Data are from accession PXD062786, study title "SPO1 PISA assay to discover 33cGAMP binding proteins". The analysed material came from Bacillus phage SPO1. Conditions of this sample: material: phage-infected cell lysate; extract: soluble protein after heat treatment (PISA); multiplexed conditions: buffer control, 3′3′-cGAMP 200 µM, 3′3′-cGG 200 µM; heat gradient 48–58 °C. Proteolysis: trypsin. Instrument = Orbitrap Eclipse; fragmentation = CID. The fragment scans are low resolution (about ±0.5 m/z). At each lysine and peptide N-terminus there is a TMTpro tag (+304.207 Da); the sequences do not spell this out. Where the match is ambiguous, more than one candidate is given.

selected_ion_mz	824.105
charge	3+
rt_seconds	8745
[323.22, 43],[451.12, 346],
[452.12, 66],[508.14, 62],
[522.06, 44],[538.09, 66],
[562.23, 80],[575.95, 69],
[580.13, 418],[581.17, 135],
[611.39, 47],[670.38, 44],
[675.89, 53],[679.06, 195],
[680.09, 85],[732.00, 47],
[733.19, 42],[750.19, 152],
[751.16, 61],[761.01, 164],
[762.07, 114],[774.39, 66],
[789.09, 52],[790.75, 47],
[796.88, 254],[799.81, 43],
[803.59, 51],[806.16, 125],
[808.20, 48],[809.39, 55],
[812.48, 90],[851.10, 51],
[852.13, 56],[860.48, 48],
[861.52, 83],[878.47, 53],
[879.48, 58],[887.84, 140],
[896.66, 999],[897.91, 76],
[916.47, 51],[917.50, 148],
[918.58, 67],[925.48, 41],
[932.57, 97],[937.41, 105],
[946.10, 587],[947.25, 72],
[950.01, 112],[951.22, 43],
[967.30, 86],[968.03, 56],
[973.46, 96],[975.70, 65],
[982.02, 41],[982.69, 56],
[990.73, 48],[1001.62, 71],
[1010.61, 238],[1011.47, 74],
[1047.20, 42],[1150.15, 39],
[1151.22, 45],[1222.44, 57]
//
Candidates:
- NGFEVVAEAENGAQAVEK, confident
Modifications: only the fixed ones; Calculated mass: 2469.2997 Da; Matched intensity: 55%; Bonds covered: 6 of 17; Precursor neutral mass: 2469.293 Da; Order taken from the database: N1-E10, N11-A13
Assignments:
* 451.12 = y1
* 452.12 = y1 13C
* 562.23 = y2-H2O
* 580.13 = y2
* 581.17 = y2 13C
* 675.89 = b10^2
* 679.06 = y3
* 680.09 = y3 13C
* 750.19 = y4
* 751.16 = y4 13C
* 761.01 = y12^2 or b12^2
* 796.88 = b13^2
* 878.47 = y5
* 896.66 = b15^2
* 946.10 = b16^2
* 1010.61 = b17^2